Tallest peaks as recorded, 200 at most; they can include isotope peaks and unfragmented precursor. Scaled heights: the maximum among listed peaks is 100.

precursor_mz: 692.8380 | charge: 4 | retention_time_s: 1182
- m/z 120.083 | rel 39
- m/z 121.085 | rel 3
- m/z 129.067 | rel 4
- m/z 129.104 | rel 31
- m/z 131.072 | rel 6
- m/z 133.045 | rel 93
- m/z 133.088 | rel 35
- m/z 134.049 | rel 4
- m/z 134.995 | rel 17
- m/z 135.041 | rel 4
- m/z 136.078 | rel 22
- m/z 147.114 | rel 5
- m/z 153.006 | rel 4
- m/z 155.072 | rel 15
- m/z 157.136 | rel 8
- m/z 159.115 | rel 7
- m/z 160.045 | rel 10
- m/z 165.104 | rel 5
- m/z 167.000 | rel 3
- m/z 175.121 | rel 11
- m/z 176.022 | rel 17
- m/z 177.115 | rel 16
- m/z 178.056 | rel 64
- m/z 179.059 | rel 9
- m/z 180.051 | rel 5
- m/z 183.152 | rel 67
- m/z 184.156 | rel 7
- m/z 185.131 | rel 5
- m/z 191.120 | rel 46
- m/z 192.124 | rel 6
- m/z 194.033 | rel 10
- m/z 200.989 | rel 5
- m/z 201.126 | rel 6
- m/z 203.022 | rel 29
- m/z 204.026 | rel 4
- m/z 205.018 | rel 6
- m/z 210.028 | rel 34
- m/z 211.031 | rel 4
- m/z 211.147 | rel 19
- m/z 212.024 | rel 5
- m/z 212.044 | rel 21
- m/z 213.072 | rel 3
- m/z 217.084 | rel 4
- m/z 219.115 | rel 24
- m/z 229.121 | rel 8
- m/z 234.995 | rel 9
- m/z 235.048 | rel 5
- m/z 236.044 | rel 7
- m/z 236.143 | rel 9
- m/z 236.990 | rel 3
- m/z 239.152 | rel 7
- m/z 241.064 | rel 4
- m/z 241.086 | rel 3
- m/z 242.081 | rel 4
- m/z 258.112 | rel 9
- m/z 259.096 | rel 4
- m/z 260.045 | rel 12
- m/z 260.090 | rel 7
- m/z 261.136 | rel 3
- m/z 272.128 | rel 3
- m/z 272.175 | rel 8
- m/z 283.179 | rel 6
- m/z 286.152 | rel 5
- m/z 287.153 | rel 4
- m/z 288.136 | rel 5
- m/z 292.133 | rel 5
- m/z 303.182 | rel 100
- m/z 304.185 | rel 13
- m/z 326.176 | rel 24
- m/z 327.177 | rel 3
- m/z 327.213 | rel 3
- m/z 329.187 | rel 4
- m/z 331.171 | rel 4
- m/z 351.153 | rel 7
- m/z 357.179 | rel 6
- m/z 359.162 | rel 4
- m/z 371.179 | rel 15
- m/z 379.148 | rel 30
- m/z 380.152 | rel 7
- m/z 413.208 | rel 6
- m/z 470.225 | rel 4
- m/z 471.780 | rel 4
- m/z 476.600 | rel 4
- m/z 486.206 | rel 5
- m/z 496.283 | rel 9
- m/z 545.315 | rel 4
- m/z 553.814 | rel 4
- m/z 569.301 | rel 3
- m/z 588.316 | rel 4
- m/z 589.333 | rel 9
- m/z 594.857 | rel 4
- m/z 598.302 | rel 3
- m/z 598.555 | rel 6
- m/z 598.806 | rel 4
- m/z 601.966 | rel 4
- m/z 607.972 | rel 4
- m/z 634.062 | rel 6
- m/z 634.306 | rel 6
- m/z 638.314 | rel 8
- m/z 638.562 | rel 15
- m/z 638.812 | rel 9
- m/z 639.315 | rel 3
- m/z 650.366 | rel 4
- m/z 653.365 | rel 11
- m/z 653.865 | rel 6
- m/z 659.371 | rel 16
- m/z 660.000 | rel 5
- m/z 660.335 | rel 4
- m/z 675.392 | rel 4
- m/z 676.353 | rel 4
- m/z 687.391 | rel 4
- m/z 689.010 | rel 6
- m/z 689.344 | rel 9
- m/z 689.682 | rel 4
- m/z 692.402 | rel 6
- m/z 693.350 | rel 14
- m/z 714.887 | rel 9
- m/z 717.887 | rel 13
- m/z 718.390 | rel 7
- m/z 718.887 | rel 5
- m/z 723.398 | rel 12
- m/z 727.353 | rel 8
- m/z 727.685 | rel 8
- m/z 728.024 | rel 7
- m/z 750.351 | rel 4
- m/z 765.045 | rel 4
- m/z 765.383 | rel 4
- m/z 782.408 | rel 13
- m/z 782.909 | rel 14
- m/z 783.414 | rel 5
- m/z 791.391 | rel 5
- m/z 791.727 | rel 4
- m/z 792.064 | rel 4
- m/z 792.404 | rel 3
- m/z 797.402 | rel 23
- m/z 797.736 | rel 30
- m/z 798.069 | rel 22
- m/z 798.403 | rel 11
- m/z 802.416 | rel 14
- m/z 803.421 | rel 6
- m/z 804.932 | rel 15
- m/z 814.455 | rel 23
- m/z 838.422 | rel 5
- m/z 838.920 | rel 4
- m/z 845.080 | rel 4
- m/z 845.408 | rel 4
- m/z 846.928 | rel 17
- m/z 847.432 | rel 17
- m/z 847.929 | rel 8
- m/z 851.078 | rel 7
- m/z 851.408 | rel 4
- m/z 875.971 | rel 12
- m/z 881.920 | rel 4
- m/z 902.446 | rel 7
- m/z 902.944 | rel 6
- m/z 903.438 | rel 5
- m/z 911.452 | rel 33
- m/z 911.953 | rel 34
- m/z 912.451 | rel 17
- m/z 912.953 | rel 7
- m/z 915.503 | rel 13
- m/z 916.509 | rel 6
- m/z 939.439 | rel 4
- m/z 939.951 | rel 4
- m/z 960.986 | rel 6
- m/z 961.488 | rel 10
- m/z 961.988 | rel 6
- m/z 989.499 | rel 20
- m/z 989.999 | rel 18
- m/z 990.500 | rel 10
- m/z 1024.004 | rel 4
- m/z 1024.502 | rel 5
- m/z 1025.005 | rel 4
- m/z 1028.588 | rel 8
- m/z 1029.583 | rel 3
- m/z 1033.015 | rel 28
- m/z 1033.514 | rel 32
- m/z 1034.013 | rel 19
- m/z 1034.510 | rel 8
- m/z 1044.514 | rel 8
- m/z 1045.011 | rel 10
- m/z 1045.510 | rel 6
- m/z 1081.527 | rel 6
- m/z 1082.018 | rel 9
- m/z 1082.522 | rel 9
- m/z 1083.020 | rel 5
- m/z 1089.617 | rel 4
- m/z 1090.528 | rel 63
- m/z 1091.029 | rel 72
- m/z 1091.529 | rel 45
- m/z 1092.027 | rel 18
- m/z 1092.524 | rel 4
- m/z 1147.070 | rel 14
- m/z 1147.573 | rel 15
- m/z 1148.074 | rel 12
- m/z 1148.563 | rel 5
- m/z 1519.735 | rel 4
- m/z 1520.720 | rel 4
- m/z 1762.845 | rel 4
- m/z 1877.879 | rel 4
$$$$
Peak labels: y1 175.121; y2 303.182; y9++ 553.814; y10++ 589.333; y11++ 653.365; y12++ 717.887; y13++ 782.408; y14++ 846.928; y15++ 911.452; y15+++ 607.972; y16++ 960.986; y17++ 989.499; y17+++ 660.000; y18++ 1033.015; y18+++ 689.010; y19++ 1090.528; y19+++ 727.353; y20++ 1147.070; y20+++ 765.045; y21+++ 797.402; y21++++ 598.302; y22++++ 638.314; b2 219.115; b3 379.148; y2-NH3 286.152; y14-NH3++ 838.422; y15-H2O++ 902.446; y18-H2O++ 1024.004; y18-NH3++ 1024.502; y19-H2O++ 1081.527; y19-NH3++ 1082.018; a2 191.120; a3 351.153; internal-DSG-H2O 242.081; internal-DSG 260.090; internal-PID 326.176; internal-DSGV 359.162; internal-C[Carbamidomethyl]PI 371.179; internal-PIDS 413.208; internal-C[Carbamidomethyl]PID 486.206; internal-PIDSGV 569.301; F immonium 120.083; C(cam) immonium 133.045; Y immonium 136.078; F immonium isotope 121.085; C(cam) immonium isotope 134.049; a2 isotope 192.124; y2 isotope 304.185; internal-PID isotope 327.177; b3 isotope 380.152; y21++++ isotope 598.555; y21++++ 2nd isotope 598.806; y22++++ isotope 638.562; y22++++ 2nd isotope 638.812; y11++ isotope 653.865; y17+++ isotope 660.335; y18+++ isotope 689.344; y18+++ 2nd isotope 689.682; y12++ isotope 718.390; y12++ 2nd isotope 718.887; y19+++ isotope 727.685; y19+++ 2nd isotope 728.024; y20+++ isotope 765.383; y13++ isotope 782.909; y13++ 2nd isotope 783.414; y21+++ isotope 797.736; y21+++ 2nd isotope 798.069; y21+++ 3rd isotope 798.403; y14-NH3++ isotope 838.920; y14++ isotope 847.432; y14++ 2nd isotope 847.929; y15-H2O++ isotope 902.944; y15-H2O++ 2nd isotope 903.438; y15++ isotope 911.953; y15++ 2nd isotope 912.451; y15++ 3rd isotope 912.953; y16++ isotope 961.488; y16++ 2nd isotope 961.988; y17++ isotope 989.999; y17++ 2nd isotope 990.500; y18-NH3++ isotope 1025.005; y18++ isotope 1033.514; y18++ 2nd isotope 1034.013; y18++ 3rd isotope 1034.510; y19-NH3++ isotope 1082.522; y19-NH3++ 2nd isotope 1083.020; y19++ isotope 1091.029; y19++ 2nd isotope 1091.529; y19++ 3rd isotope 1092.027; y20++ isotope 1147.573; y20++ 2nd isotope 1148.074
ID: AFC[Carbamidomethyl]PIDSGVEEEEQAKALGYRDQR 90%
Monoisotopic mass: 2767.2872 Da; Mass error: +12.9 ppm; Matched intensity: 59%; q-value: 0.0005; From protein: RIKEN cDNA 4930407I10 gene (4930407I10Rik, D3Z5T8); Location: 301-324; Measured neutral mass: 2767.323 Da

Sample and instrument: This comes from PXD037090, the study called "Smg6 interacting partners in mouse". Sample from Mus musculus. The sample: material: testis lysate; treatment: immunoprecipitation with anti-SMG7. The peptides come from proteins digested with trypsin. Recorded with HCD fragmentation (instrument: LTQ Orbitrap Elite).